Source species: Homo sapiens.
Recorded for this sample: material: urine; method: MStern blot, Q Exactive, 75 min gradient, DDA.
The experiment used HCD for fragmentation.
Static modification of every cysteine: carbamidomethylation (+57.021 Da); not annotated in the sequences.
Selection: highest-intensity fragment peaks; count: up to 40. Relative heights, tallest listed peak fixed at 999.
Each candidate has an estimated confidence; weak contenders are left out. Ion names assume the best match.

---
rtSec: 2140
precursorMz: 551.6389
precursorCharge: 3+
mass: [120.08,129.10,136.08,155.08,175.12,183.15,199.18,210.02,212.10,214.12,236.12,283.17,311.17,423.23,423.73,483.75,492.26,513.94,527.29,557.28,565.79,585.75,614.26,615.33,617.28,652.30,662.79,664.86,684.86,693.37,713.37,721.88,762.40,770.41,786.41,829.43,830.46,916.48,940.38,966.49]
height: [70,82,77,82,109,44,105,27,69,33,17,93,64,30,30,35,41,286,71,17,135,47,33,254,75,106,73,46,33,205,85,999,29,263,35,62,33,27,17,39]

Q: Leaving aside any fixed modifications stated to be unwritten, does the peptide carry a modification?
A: No reportable modification.

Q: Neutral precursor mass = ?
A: The calculation (m/z − 1.00728) × 3 returns 1651.895 Da.

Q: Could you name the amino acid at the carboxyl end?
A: R (arginine).

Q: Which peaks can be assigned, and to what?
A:
y1 +R: 175.12
y5: 527.29
y7++ +YR: 423.73
y8++ +H: 492.26
y9++ +F: 565.79
y10++ +V: 615.33
y11++ +V: 664.86
y12++ +G: 693.37
y13++ +G: 721.88
y14++ +P: 770.41
y14+++: 513.94
y7-NH3: 829.43
y8-NH3: 966.49
y8-NH3++: 483.75
y9-NH3++: 557.28
y12-NH3++: 684.86
y13-NH3++: 713.37
a2: 183.15
int PG: 155.08
int PGG: 212.10
int GGV: 214.12
int PGGV: 311.17
F immonium: 120.08
Y immonium: 136.08

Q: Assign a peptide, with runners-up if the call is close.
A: LPGGVVFHYRPGPTR (prob. 99%)